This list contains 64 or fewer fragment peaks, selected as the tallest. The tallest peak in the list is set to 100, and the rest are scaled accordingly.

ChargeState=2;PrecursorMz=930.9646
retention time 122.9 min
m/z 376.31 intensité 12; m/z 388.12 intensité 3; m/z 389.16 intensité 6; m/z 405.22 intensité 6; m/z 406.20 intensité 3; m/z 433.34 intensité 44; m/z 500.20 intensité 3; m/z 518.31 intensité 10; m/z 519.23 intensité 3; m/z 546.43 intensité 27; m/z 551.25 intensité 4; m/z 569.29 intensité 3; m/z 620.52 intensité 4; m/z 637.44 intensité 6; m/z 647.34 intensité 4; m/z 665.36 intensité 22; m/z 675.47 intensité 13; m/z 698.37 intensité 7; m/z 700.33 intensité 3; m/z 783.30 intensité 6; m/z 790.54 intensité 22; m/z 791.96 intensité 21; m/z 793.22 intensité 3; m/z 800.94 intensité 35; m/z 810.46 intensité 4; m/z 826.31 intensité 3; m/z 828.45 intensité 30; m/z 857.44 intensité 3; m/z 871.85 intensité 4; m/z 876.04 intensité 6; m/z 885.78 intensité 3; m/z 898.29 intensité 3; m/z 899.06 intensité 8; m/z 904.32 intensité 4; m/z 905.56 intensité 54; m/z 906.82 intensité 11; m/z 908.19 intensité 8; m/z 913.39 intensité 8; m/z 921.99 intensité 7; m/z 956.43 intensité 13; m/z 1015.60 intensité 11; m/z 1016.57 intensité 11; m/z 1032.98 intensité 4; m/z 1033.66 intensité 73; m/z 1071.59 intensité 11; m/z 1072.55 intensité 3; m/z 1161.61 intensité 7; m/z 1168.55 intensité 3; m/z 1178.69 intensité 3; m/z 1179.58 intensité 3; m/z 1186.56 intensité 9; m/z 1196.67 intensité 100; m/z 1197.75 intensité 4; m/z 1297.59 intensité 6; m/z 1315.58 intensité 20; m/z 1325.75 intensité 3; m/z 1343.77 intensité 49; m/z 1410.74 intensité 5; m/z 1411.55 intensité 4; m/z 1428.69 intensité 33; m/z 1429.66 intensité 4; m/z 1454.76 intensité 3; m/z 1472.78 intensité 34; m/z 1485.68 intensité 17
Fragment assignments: 376.31 [y1] | 389.16 [b3] | 433.34 [y2] | 518.31 [b4] | 519.23 [b4 isotope] | 546.43 [y3] | 637.44 [a5] | 647.34 [b5-H2O] | 665.36 [b5] | 675.47 [y4] | 790.54 [y5] | 791.96 [y11-H2O++] | 800.94 [y11++] | 810.46 [b6-H2O] | 828.45 [b6] | 857.44 [y12++] | 905.56 [y6] | 921.99 [parent-H2O++] | 956.43 [b7] | 1015.60 [y7-H2O] | 1016.57 [y7-NH3] | 1033.66 [y7] | 1071.59 [b8] | 1072.55 [b8 isotope] | 1168.55 [b9-H2O] | 1178.69 [y8-H2O] | 1179.58 [y8-NH3] | 1186.56 [b9] | 1196.67 [y8] | 1197.75 [y8 isotope] | 1297.59 [b10-H2O] | 1315.58 [b10] | 1325.75 [y9-H2O] | 1343.77 [y9] | 1410.74 [b11-H2O] | 1411.55 [b11-H2O isotope] | 1428.69 [b11] | 1429.66 [b11 isotope] | 1454.76 [y10-H2O] | 1472.78 [y10] | 1485.68 [b12]
Matches:
* FLQEFYQDDELGK(+229.16), probability 99%
Modified residues: a TMT 6/10/11-plex tag on K13 | Chemical formula: C83[13C]4H126N17[15N]O27 | Matched intensity: 87% | Protein: DNA replication licensing factor MCM7 (MCM7, P33993) | Location: 16-28 | Precursor neutral mass: 1859.915 Da | Order not shown by the fragments: none

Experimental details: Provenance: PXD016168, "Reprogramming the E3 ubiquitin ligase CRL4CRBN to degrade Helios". Species of origin: Homo sapiens. The sample: run type: fraction series; strain: Jurkat; material: cells; health: T-cell acute lymphoblastic leukemia cell line; time: 4 hours; tmt channels: vehicle (DMSO) x3, ALV1 1 µM, ALV2 1 µM; fraction: 15. Enzyme: trypsin. Acquisition details: instrument Orbitrap Fusion Lumos, fragmentation CID. Fragment tolerance: 0.5 m/z.